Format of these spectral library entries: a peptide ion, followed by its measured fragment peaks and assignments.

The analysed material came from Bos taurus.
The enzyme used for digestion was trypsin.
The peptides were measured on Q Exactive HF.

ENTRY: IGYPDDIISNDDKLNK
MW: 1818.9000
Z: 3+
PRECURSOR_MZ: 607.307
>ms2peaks
129.102 (Intensität 11) = y1-H2O
130.086 (Intensität 3) = y1-NH3
136.075 (Intensität 100) = Imm-Y
143.118 (Intensität 3) = a2
147.112 (Intensität 7) = y1
157.133 (Intensität 3)
158.330 (Intensität 2)
171.113 (Intensität 12) = b2
173.128 (Intensität 6) = internal-IS-CO
175.118 (Intensität 3)
185.091 (Intensität 3) = internal-PD-CO
193.097 (Intensität 6)
201.123 (Intensität 8) = internal-IS
212.963 (Intensität 8)
213.086 (Intensität 7) = internal-PD
229.118 (Intensität 4) = internal-DI
229.421 (Intensität 3)
244.091 (Intensität 4)
261.155 (Intensität 8) = y2
276.167 (Intensität 3)
278.153 (Intensität 3)
289.153 (Intensität 3)
328.113 (Intensität 28) = internal-PDD
334.176 (Intensität 4) = b3
344.139 (Intensität 5)
356.547 (Intensität 3)
374.240 (Intensität 4) = y3
413.201 (Intensität 14)
441.197 (Intensität 21) = internal-PDDI
450.740 (Intensität 5)
496.248 (Intensität 9) = y13 3+
502.336 (Intensität 5) = y4
507.280 (Intensität 3)
526.286 (Intensität 6)
541.461 (Intensität 3)
550.599 (Intensität 3)
554.279 (Intensität 7) = internal-PDDII
617.357 (Intensität 4) = y5
637.836 (Intensität 3) = y11 2+
641.306 (Intensität 3)
662.289 (Intensität 3)
669.324 (Intensität 4)
673.313 (Intensität 4)
683.345 (Intensität 3)
686.321 (Intensität 3)
695.829 (Intensität 3)
710.367 (Intensität 3)
734.866 (Intensität 7) = y13-H2O 2+
735.862 (Intensität 7)
743.870 (Intensität 41) = y13 2+
787.377 (Intensität 3)
801.290 (Intensität 2)
825.401 (Intensität 4) = y14 2+
846.430 (Intensität 6) = y7
854.420 (Intensität 6)
873.473 (Intensität 6)
900.452 (Intensität 4)
916.443 (Intensität 3) = y8-NH3
933.463 (Intensität 32) = y8
935.451 (Intensität 4)
972.540 (Intensität 6)
1046.544 (Intensität 17) = y9
1159.647 (Intensität 4)
1274.655 (Intensität 4) = y11
How sure: 99%

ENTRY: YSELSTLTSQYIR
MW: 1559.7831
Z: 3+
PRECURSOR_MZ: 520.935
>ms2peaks
120.081 (Intensität 50)
129.102 (Intensität 26)
136.075 (Intensität 98) = Imm-Y
143.117 (Intensität 23)
147.113 (Intensität 20)
149.044 (Intensität 23)
173.128 (Intensität 48)
175.118 (Intensität 32) = y1
186.087 (Intensität 20)
197.128 (Intensität 15)
199.107 (Intensität 15)
201.123 (Intensität 27)
214.152 (Intensität 16)
215.140 (Intensität 15)
223.106 (Intensität 26) = a2
272.175 (Intensität 54)
299.061 (Intensität 50)
301.059 (Intensität 36)
303.558 (Intensität 37)
317.217 (Intensität 21)
345.311 (Intensität 16)
347.451 (Intensität 17)
371.706 (Intensität 64)
380.157 (Intensität 24)
451.266 (Intensität 37) = y3
491.280 (Intensität 31)
579.319 (Intensität 48) = y4
602.320 (Intensität 30)
619.337 (Intensität 53)
666.353 (Intensität 67) = y5
742.407 (Intensität 100)
767.399 (Intensität 65) = y6
819.452 (Intensität 36)
How sure: 99%

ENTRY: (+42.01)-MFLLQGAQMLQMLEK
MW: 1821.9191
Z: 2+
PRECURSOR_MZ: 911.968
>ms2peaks
129.102 (Intensität 7) = y1-H2O
136.076 (Intensität 4)
147.113 (Intensität 10) = y1
165.841 (Intensität 3)
169.198 (Intensität 3)
175.118 (Intensität 4)
199.180 (Intensität 4) = internal-LL-CO
206.129 (Intensität 3)
209.785 (Intensität 3)
227.174 (Intensität 5) = internal-LL
233.165 (Intensität 5) = internal-FL-CO
242.149 (Intensität 6) = internal-LQ
257.125 (Intensität 6) = internal-QGA
258.145 (Intensität 8) = y2-H2O
261.159 (Intensität 6) = internal-FL
276.157 (Intensität 7) = y2
303.566 (Intensität 7)
321.126 (Intensität 100) = b2
358.141 (Intensität 4)
373.192 (Intensität 4) = internal-QML
389.239 (Intensität 9) = y3
406.216 (Intensität 12) = a3
434.210 (Intensität 69) = b3
480.374 (Intensität 3)
484.220 (Intensität 4)
501.250 (Intensität 5) = internal-QMLQ
520.277 (Intensität 11) = y4
547.290 (Intensität 20) = b4
586.374 (Intensität 4)
630.335 (Intensität 6) = y5-H2O
631.307 (Intensität 6) = y5-NH3
648.336 (Intensität 14) = y5
732.372 (Intensität 11) = b6
760.343 (Intensität 4)
761.419 (Intensität 9) = y6
803.398 (Intensität 5) = b7
892.459 (Intensität 9) = y7
939.204 (Intensität 7)
1003.493 (Intensität 6) = y8-NH3
1020.522 (Intensität 13) = y8
1062.516 (Intensität 6) = b9
1091.558 (Intensität 7) = y9
1148.582 (Intensität 41) = y10
1259.618 (Intensität 17) = y11-NH3
1260.604 (Intensität 6)
1276.618 (Intensität 15) = y11
1389.713 (Intensität 10) = y12
1557.496 (Intensität 4)
How sure: 99%